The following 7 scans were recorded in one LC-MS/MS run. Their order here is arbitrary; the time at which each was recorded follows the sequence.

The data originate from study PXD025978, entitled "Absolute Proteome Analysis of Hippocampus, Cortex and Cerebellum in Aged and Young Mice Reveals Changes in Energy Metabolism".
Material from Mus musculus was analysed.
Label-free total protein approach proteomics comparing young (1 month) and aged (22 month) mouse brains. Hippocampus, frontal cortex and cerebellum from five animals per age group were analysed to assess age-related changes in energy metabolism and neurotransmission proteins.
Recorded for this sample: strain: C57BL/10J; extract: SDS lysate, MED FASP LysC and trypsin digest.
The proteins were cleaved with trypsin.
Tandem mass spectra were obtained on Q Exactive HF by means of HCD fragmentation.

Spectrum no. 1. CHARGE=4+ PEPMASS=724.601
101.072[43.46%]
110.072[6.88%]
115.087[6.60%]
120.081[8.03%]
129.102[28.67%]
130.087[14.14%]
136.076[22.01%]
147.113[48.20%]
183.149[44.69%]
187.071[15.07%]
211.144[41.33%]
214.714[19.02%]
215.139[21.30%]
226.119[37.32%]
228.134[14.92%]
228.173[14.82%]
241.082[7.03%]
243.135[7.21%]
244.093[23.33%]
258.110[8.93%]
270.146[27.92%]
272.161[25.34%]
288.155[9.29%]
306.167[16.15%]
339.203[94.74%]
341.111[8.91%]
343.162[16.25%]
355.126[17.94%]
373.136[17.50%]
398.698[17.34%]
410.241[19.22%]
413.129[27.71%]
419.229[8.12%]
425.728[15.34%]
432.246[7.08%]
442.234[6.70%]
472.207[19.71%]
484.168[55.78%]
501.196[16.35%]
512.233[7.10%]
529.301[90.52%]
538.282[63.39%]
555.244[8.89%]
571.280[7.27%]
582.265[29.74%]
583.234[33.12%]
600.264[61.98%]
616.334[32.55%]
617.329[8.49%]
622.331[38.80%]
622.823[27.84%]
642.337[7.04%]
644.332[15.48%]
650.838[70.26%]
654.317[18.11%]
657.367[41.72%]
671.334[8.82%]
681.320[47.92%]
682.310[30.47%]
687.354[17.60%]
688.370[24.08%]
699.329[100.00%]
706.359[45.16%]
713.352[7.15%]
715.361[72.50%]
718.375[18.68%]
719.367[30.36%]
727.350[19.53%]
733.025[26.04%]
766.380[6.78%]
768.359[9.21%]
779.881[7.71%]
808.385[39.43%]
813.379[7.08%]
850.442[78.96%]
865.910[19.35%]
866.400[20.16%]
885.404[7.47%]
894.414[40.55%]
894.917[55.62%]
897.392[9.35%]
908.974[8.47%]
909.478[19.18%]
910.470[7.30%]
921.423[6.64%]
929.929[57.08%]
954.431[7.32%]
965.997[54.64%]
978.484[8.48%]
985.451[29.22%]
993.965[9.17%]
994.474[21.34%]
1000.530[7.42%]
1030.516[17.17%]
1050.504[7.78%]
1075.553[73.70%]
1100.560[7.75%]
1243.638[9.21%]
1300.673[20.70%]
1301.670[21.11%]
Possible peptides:
  QEN[Deamidated]GAVVPLQAGDGEEGPAPQPHSPPSTK	firm
Ion assignments: 147.113 [y1 +K]; 432.246 [y4 +PST]; 529.301 [y5 +P]; 616.334 [y6 +S]; 850.442 [y8 +PH]; 425.728 [y8^2]; 1075.553 [y10 +PQ]; 538.282 [y10^2]; 1243.638 [y12 +PA]; 622.331 [y12^2]; 1300.673 [y13 +G]; 650.838 [y13^2]; 715.361 [y14^2 +E]; 779.881 [y15^2 +E]; 808.385 [y16^2 +G]; 865.910 [y17^2 +D]; 894.414 [y18^2 +G]; 929.929 [y19^2 +A]; 993.965 [y20^2 +Q]; 1050.504 [y21^2 +L]; 733.025 [y22^3 +P]; 258.110 [b2 +QE]; 373.136 [b3 +N[Deamidated]]; 501.196 [b5 +GA]; 600.264 [b6 +V]; 699.329 [b7 +V]; 909.478 [b9 +PL]; 129.102 [y1-H2O]; 130.087 [y1-NH3]; 706.359 [y14-H2O^2]; 885.404 [y18-H2O^2]; 921.423 [y19-NH3^2]; 985.451 [y20-NH3^2]; 241.082 [b2-NH3]; 355.126 [b3-H2O]; 413.129 [b4-NH3]; 484.168 [b5-NH3]; 583.234 [b6-NH3]; 681.320 [b7-H2O]; 682.310 [b7-NH3]; 101.072 [a1]; 671.334 [a7]; 183.149 [internal PL-CO]; 187.071 [internal GE]; 211.144 [internal PL]; 226.119 [internal PQ]; 228.134 [internal GAV]; 244.093 [internal N[Deamidated]GA]; 339.203 [internal PLQ]; 343.162 [internal N[Deamidated]GAV]; 410.241 [internal PLQA]; 110.072 [imm(H)]; 894.917 [y18^2 13C]; 994.474 [y20^2 13C]; 1301.670 [y13 13C]
Recorded at 60.0 min

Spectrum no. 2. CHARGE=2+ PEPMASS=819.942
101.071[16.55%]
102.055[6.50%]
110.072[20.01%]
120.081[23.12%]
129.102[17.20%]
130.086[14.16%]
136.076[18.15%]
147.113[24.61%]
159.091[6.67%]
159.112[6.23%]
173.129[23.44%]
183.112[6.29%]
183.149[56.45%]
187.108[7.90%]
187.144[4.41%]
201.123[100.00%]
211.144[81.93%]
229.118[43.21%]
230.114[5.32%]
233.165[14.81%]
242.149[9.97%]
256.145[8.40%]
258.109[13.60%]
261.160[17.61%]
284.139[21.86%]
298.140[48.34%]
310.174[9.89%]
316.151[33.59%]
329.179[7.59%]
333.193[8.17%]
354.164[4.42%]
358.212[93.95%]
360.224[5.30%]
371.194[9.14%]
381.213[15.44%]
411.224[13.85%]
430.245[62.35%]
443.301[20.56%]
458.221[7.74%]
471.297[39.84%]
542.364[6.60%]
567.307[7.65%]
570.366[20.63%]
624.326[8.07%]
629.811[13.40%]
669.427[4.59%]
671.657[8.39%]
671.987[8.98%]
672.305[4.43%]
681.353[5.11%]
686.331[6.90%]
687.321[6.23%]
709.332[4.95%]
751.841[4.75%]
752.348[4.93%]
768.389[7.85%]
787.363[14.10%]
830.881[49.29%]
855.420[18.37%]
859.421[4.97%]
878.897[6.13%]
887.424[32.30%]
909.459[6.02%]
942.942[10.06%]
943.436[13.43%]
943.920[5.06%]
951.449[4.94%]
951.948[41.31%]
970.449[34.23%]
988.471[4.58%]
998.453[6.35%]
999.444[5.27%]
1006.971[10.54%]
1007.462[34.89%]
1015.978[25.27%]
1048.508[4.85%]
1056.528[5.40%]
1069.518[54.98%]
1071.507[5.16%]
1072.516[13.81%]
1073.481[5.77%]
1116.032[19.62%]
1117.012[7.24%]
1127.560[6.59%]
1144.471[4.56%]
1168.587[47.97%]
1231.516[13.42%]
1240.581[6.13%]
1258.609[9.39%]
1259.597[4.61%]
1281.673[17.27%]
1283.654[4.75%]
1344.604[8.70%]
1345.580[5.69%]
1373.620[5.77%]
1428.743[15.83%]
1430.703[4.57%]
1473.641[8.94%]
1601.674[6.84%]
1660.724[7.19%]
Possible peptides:
  PLFIVVDSSNSVAYK	firm
Ion assignments: 147.113 [y1 +K]; 310.174 [y2 +Y]; 381.213 [y3 +A]; 567.307 [y5 +SV]; 681.353 [y6 +N]; 768.389 [y7 +S]; 855.420 [y8 +S]; 970.449 [y9 +D]; 1069.518 [y10 +V]; 1168.587 [y11 +V]; 1281.673 [y12 +I]; 1428.743 [y13 +F]; 211.144 [b2 +PL]; 358.212 [b3 +F]; 471.297 [b4 +I]; 570.366 [b5 +V]; 669.427 [b6 +V]; 129.102 [y1-H2O]; 130.086 [y1-NH3]; 183.149 [a2]; 443.301 [a4]; 120.081 [imm(F)]; 136.076 [imm(Y)]
Recorded at 90.7 min

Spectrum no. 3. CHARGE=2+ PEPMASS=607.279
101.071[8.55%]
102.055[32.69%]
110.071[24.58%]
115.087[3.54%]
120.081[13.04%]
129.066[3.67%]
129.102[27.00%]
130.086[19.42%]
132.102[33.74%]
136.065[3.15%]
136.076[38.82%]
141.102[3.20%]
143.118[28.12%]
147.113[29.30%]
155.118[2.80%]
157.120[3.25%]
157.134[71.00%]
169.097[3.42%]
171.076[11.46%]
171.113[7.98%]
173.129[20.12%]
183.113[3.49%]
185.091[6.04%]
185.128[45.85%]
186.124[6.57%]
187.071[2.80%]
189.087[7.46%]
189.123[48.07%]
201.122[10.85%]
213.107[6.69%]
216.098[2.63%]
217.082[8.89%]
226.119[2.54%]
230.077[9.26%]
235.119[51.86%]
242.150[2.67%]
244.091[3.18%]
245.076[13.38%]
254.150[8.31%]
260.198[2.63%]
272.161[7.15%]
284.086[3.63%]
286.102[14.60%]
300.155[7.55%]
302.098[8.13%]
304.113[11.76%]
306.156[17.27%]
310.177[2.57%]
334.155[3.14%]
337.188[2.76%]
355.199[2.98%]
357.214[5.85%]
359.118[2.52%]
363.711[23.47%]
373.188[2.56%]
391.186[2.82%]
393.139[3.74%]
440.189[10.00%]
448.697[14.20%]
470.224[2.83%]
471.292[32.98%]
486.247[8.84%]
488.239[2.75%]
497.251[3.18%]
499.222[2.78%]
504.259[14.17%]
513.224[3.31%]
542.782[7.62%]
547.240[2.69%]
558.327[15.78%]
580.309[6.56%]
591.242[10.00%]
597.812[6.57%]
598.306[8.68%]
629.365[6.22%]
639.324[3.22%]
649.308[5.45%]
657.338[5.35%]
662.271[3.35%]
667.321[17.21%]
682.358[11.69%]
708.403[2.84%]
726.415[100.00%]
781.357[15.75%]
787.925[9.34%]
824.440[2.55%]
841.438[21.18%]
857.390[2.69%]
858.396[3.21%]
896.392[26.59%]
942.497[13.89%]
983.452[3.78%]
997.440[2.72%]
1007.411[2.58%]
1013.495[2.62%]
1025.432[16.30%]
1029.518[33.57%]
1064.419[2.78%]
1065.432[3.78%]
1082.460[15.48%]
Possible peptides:
  PHAPTYNDEGL	firm
Ion assignments: 132.102 [y1 +L]; 189.123 [y2 +G]; 547.240 [y5 +NDE]; 235.119 [b2 +PH]; 306.156 [b3 +A]; 504.259 [b5 +PT]; 667.321 [b6 +Y]; 781.357 [b7 +N]; 391.186 [b7^2]; 896.392 [b8 +D]; 448.697 [b8^2]; 1025.432 [b9 +E]; 513.224 [b9^2]; 1082.460 [b10 +G]; 171.113 [y2-H2O]; 300.155 [y3-H2O]; 486.247 [b5-H2O]; 649.308 [b6-H2O]; 440.189 [b8-NH3^2]; 1007.411 [b9-H2O]; 1065.432 [b10-NH3]; 639.324 [a6]; 997.440 [a9]; 284.086 [internal DEG-H2O]; 302.098 [internal DEG]; 359.118 [internal NDE]; 393.139 [internal YND]; 591.242 [internal PTYND]; 102.055 [imm(E)]; 110.071 [imm(H)]; 136.076 [imm(Y)]
Recorded at 45.7 min

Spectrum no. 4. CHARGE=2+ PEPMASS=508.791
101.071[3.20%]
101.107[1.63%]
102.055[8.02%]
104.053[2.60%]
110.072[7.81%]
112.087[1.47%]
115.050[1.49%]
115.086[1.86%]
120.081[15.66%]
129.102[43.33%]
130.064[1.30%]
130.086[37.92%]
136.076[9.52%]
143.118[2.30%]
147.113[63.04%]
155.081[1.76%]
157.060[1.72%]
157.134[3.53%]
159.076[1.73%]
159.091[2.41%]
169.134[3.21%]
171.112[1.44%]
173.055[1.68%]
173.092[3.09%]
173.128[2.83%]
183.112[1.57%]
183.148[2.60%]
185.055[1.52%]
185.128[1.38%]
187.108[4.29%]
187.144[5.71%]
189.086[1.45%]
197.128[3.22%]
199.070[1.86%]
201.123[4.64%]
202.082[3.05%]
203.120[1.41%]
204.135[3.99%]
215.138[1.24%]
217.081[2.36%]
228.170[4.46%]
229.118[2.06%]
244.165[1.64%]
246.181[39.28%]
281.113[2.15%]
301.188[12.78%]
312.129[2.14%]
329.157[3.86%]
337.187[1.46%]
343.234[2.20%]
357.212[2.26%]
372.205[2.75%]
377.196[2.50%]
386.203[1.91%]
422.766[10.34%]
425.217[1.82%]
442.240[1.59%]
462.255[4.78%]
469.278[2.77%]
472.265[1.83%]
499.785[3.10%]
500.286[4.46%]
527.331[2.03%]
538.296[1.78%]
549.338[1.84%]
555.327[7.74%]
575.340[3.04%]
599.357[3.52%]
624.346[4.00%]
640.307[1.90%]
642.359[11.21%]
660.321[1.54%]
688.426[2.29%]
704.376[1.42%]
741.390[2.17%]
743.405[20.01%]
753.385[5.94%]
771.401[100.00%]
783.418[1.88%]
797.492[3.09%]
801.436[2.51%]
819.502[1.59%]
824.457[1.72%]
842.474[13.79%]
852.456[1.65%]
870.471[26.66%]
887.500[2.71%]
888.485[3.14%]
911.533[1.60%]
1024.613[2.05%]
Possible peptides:
  GDRLLSEVK	firm
Ion assignments: 147.113 [y1 +K]; 246.181 [y2 +V]; 462.255 [y4 +SE]; 575.340 [y5 +L]; 688.426 [y6 +L]; 422.766 [y7^2 +R]; 173.055 [b2 +GD]; 329.157 [b3 +R]; 442.240 [b4 +L]; 555.327 [b5 +L]; 642.359 [b6 +S]; 771.401 [b7 +E]; 386.203 [b7^2]; 870.471 [b8 +V]; 129.102 [y1-H2O]; 130.086 [y1-NH3]; 228.170 [y2-H2O]; 357.212 [y3-H2O]; 312.129 [b3-NH3]; 425.217 [b4-NH3]; 538.296 [b5-NH3]; 624.346 [b6-H2O]; 753.385 [b7-H2O]; 377.196 [b7-H2O^2]; 852.456 [b8-H2O]; 527.331 [a5]; 743.405 [a7]; 842.474 [a8]; 499.785 [precursor-H2O^2]; 173.128 [internal LS-CO]; 183.112 [internal LS-H2O]; 189.086 [internal SE-CO]; 199.070 [internal SE-H2O]; 201.123 [internal LS]; 217.081 [internal SE]; 229.118 [internal EV]; 101.107 [imm(K)]; 102.055 [imm(E)]; 112.087 [imm(R-NH3)]
Recorded at 67.6 min

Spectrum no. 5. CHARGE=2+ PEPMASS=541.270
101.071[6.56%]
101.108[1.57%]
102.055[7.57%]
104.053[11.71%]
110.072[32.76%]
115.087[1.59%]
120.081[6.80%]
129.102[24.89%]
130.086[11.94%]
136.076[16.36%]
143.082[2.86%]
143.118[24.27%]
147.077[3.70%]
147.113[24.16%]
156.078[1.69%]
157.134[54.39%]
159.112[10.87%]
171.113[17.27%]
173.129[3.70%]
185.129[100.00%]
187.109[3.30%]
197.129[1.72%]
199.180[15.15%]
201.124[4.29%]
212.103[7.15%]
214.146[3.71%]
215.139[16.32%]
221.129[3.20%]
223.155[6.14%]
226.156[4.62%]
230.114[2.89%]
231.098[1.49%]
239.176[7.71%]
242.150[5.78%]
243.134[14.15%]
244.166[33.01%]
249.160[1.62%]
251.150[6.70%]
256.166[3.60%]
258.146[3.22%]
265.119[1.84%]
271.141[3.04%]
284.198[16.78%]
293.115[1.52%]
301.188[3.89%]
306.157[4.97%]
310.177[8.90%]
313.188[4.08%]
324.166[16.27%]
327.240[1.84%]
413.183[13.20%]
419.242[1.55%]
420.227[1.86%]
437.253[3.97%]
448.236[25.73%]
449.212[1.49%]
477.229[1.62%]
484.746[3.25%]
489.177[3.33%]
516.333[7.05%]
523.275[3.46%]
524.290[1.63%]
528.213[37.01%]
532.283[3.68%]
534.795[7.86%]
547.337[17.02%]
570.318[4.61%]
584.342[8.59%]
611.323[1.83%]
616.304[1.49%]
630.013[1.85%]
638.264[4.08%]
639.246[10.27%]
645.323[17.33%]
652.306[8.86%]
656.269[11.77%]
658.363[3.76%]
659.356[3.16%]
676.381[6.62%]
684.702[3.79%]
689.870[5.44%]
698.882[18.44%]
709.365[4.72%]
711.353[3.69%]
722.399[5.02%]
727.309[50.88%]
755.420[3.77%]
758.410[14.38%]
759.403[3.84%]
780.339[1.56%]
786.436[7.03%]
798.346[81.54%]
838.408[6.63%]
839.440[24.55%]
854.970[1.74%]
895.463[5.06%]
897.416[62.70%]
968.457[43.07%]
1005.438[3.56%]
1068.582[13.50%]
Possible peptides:
  IAVAAQN[Deamidated]CYK	firm
Ion assignments: 147.113 [y1 +K]; 310.177 [y2 +Y]; 413.183 [y3 +C]; 528.213 [y4 +N[Deamidated]]; 656.269 [y5 +Q]; 727.309 [y6 +A]; 798.346 [y7 +A]; 897.416 [y8 +V]; 449.212 [y8^2]; 968.457 [y9 +A]; 185.129 [b2 +IA]; 284.198 [b3 +V]; 129.102 [y1-H2O]; 130.086 [y1-NH3]; 639.246 [y5-NH3]; 157.134 [a2]; 115.087 [internal AA-CO]; 143.082 [internal AA]; 143.118 [internal AV-CO]; 171.113 [internal AV]; 242.150 [internal AVA]; 271.141 [internal AAQ]; 313.188 [internal AVAA]; 101.071 [imm(Q)]; 101.108 [imm(K)]; 136.076 [imm(Y)]
Recorded at 42.8 min

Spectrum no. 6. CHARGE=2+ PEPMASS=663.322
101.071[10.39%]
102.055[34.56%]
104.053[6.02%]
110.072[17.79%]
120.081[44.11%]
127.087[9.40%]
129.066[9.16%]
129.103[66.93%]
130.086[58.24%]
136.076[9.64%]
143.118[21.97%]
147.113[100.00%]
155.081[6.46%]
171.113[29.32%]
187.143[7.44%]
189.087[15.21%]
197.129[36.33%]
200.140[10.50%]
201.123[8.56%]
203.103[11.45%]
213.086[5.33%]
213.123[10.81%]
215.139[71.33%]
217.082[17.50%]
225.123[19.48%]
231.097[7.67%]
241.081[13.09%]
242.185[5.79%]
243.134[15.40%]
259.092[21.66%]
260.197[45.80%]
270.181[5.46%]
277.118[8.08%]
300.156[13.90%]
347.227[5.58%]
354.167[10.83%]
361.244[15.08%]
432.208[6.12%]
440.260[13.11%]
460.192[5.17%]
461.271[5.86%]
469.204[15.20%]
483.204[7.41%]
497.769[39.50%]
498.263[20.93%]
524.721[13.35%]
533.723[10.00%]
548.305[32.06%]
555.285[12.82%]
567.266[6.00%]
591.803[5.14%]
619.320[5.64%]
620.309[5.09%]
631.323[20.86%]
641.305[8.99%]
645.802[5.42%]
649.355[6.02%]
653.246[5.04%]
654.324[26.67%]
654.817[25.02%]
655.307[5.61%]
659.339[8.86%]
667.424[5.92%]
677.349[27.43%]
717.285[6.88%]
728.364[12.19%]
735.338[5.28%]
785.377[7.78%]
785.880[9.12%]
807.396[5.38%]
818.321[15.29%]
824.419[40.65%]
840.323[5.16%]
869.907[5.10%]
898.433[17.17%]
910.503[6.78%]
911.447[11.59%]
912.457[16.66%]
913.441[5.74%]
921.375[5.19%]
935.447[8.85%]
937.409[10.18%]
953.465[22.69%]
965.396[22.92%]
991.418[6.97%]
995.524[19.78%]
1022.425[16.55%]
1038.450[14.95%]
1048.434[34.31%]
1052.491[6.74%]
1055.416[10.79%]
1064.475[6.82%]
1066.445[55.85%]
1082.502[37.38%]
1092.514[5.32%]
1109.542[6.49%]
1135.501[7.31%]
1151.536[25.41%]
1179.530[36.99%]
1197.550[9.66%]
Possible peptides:
  SEDDRNTFTLK	firm
Ion assignments: 147.113 [y1 +K]; 260.197 [y2 +L]; 361.244 [y3 +T]; 440.260 [y7^2]; 497.769 [y8^2 +D]; 1109.542 [y9 +D]; 555.285 [y9^2]; 217.082 [b2 +SE]; 717.285 [b6]; 818.321 [b7 +T]; 965.396 [b8 +F]; 483.204 [b8^2]; 1066.445 [b9 +T]; 533.723 [b9^2]; 1179.530 [b10 +L]; 129.103 [y1-H2O]; 130.086 [y1-NH3]; 242.185 [y2-H2O]; 1092.514 [y9-NH3]; 1048.434 [b9-H2O]; 524.721 [b9-H2O^2]; 189.087 [a2]; 1038.450 [a9]; 1151.536 [a10]; 654.324 [precursor-H2O^2]; 654.817 [precursor-NH3^2]; 102.055 [imm(E)]; 120.081 [imm(F)]
Recorded at 55.1 min

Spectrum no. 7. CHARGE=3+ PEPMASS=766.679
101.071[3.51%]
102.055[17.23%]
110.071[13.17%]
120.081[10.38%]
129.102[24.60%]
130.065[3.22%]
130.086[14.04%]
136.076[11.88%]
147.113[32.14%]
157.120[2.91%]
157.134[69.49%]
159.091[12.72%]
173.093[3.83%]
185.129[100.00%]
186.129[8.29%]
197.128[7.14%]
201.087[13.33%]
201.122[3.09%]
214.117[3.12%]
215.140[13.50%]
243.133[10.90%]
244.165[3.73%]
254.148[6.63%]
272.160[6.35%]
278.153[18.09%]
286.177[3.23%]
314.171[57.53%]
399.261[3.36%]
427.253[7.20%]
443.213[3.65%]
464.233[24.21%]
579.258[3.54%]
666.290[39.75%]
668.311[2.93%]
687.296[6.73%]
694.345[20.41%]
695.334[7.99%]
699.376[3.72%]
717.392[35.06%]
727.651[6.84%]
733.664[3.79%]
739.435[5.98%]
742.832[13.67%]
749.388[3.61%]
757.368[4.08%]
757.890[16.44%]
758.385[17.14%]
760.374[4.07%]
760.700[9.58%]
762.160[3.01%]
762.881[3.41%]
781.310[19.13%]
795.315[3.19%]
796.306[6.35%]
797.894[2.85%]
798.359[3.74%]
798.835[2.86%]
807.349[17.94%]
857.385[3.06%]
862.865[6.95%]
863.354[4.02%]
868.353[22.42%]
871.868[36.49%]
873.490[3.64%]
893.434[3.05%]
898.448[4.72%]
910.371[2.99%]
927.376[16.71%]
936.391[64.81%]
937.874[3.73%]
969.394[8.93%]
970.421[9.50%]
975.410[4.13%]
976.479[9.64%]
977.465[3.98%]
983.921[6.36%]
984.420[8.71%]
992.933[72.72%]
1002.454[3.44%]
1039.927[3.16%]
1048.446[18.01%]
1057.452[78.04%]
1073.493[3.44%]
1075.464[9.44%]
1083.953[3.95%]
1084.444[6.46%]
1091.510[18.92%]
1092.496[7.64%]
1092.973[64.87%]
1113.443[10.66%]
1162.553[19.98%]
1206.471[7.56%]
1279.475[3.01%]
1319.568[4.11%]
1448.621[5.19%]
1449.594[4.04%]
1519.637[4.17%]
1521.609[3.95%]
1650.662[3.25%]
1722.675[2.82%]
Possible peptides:
  IAELEEERSQGSTSN[Deamidated]SDWMK	firm
Ion assignments: 147.113 [y1 +K]; 278.153 [y2 +M]; 464.233 [y3 +W]; 579.258 [y4 +D]; 666.290 [y5 +S]; 781.310 [y6 +N[Deamidated]]; 868.353 [y7 +S]; 969.394 [y8 +T]; 1113.443 [y10 +GS]; 742.832 [y13^2 +RSQ]; 807.349 [y14^2 +E]; 871.868 [y15^2 +E]; 936.391 [y16^2 +E]; 992.933 [y17^2 +L]; 1057.452 [y18^2 +E]; 1092.973 [y19^2 +A]; 185.129 [b2 +IA]; 314.171 [b3 +E]; 427.253 [b4 +L]; 129.102 [y1-H2O]; 130.086 [y1-NH3]; 798.835 [y14-NH3^2]; 862.865 [y15-H2O^2]; 863.354 [y15-NH3^2]; 927.376 [y16-H2O^2]; 983.921 [y17-H2O^2]; 984.420 [y17-NH3^2]; 1048.446 [y18-H2O^2]; 1083.953 [y19-H2O^2]; 1084.444 [y19-NH3^2]; 157.134 [a2]; 286.177 [a3]; 399.261 [a4]; 173.093 [internal AE-CO]; 201.087 [internal AE]; 215.140 [internal EL-CO]; 243.133 [internal EL]; 443.213 [internal AELE]; 101.071 [imm(Q)]; 102.055 [imm(E)]; 159.091 [imm(W)]
Recorded at 57.8 min